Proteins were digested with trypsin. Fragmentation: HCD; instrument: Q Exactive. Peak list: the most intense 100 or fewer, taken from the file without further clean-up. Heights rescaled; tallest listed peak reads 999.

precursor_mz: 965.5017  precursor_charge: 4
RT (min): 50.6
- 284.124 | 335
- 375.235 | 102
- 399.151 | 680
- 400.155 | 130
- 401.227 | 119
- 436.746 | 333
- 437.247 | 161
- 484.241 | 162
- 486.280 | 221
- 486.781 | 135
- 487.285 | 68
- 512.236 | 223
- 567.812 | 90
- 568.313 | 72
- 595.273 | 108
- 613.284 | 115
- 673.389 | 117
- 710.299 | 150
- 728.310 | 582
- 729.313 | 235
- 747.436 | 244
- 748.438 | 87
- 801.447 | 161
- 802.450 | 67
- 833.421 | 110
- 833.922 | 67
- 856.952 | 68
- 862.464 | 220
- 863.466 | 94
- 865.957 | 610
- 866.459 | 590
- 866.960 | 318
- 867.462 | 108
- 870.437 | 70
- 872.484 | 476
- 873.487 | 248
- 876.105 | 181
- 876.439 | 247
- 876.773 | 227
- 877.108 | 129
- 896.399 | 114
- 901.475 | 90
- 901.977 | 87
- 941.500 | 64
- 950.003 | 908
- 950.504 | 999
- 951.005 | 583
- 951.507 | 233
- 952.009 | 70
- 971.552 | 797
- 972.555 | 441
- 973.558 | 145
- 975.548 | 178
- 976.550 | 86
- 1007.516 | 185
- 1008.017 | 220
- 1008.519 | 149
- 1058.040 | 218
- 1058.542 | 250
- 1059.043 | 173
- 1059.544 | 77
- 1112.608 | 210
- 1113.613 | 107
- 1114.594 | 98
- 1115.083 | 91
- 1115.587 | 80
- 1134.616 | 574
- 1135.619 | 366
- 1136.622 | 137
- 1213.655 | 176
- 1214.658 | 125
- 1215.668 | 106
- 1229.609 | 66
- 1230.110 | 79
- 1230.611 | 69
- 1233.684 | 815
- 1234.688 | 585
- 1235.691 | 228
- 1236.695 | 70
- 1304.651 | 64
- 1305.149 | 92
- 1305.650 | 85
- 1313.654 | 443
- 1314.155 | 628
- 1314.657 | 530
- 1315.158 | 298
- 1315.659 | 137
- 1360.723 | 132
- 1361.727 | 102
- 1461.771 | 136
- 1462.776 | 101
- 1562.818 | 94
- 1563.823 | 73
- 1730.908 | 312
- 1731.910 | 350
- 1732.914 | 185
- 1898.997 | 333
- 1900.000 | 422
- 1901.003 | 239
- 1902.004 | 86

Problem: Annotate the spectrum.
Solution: y3 = 375.235; y7 = 747.436; y8 = 862.464; y9 = 975.548; y10 = 1112.608; y11 = 1213.655; y12 = 1360.723; y13 = 1461.771; y14 = 1562.818; y16 = 1730.908; y16++ = 865.957; y17++ = 901.475; y18 = 1898.997; y18++ = 950.003; y19++ = 1007.516; y20++ = 1058.040; y23++ = 1229.609; y25++ = 1313.654; y25+++ = 876.105; b7 = 673.389; b8 = 801.447; b8++ = 401.227; b9 = 872.484; b9++ = 436.746; b10 = 971.552; b10++ = 486.280; b11 = 1134.616; b11++ = 567.812; b12 = 1233.684; y16-H2O++ = 856.952; y25-H2O++ = 1304.651; int(PAD) = 284.124; int(PADD) = 399.151; int(PADDL) = 512.236; int(PADDLT) = 613.284; int(PADD) isotope = 400.155; b9++ isotope = 437.247; b10++ isotope = 486.781; b10++ 2nd isotope = 487.285; b11++ isotope = 568.313; y7 isotope = 748.438; b8 isotope = 802.450; y8 isotope = 863.466; y16++ isotope = 866.459; y16++ 2nd isotope = 866.960; y16++ 3rd isotope = 867.462; b9 isotope = 873.487; y25+++ isotope = 876.439; y25+++ 2nd isotope = 876.773; y25+++ 3rd isotope = 877.108; y17++ isotope = 901.977; y18++ isotope = 950.504; y18++ 2nd isotope = 951.005; y18++ 3rd isotope = 951.507; b10 isotope = 972.555; b10 2nd isotope = 973.558; y9 isotope = 976.550; y19++ isotope = 1008.017; y19++ 2nd isotope = 1008.519; y20++ isotope = 1058.542; y20++ 2nd isotope = 1059.043; y20++ 3rd isotope = 1059.544; y10 isotope = 1113.613; b11 isotope = 1135.619; b11 2nd isotope = 1136.622; y11 isotope = 1214.658; y11 2nd isotope = 1215.668; y23++ isotope = 1230.110; y23++ 2nd isotope = 1230.611; b12 isotope = 1234.688; b12 2nd isotope = 1235.691; b12 3rd isotope = 1236.695; y25-H2O++ isotope = 1305.149; y25-H2O++ 2nd isotope = 1305.650; y25++ isotope = 1314.155; y25++ 2nd isotope = 1314.657; y25++ 3rd isotope = 1315.158; y12 isotope = 1361.727; y13 isotope = 1462.776; y14 isotope = 1563.823; y16 isotope = 1731.910; y16 2nd isotope = 1732.914; y18 isotope = 1900.000; y18 2nd isotope = 1901.003; y18 3rd isotope = 1902.004

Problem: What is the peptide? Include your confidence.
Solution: KGSITSVQAVYVPADDLTDPAPATTFTHLDATTVLSR - secure, 99%

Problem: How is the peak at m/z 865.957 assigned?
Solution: m/z 865.957: y16++, the last 16 residues (PATTFTHLDATTVLSR), charge 2+.

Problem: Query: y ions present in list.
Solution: y3, y7, y8, y9, y10, y11, y12, y13, y14, y16, y17, y18, y19, y20, y23 and y25.